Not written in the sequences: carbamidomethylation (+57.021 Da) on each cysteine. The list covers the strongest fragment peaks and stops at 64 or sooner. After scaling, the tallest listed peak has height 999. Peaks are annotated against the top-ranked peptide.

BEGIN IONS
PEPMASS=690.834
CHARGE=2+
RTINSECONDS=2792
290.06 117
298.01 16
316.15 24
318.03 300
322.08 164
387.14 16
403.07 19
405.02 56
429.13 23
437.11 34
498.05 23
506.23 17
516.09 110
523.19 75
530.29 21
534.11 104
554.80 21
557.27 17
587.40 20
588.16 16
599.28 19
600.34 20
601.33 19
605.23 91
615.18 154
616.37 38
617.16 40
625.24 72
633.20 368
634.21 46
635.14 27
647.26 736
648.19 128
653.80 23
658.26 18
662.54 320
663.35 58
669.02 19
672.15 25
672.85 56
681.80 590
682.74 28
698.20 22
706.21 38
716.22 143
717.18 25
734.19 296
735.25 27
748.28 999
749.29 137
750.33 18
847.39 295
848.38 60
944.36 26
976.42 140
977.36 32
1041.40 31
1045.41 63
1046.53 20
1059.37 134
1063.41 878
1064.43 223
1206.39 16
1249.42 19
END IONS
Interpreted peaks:
322.08 → y2
437.11 → y3
647.26 → y5
748.28 → y6
847.39 → y7
976.42 → y8
1063.41 → y9
625.24 → y10 2+
318.03 → b2
405.02 → b3
534.11 → b4
633.20 → b5
734.19 → b6
944.36 → b8
1059.37 → b9
1045.41 → y9-H2O
523.19 → y9-H2O 2+
516.09 → b4-H2O
615.18 → b5-H2O
716.22 → b6-H2O
1041.40 → b9-H2O
290.06 → a2
605.23 → a5
706.21 → a6
681.80 → prec-H2O 2+
616.37 → b5-H2O 13C
634.21 → b5 13C
648.19 → y5 13C
717.18 → b6-H2O 13C
735.25 → b6 13C
749.29 → y6 13C
848.38 → y7 13C
977.36 → y8 13C
1046.53 → y9-H2O 13C
1064.43 → y9 13C
Top candidate: MWSEVTPLDFR
Confidence: confident, 99%
Elemental formula: C63H93N15O18S
Calculated monoisotopic mass: 1379.6544 Da
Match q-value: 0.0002
Observed mass: 1379.653 Da
Residues the ladder does not order: P7-L8, F10-R11

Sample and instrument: Sample details: run type: standard; material: synthetic tryptic peptide pool. Spectra were recorded on Orbitrap Fusion ETD using CID fragmentation. Expect fragment mass errors of up to 0.5 m/z. No biological sample was used; the peptides were synthesised.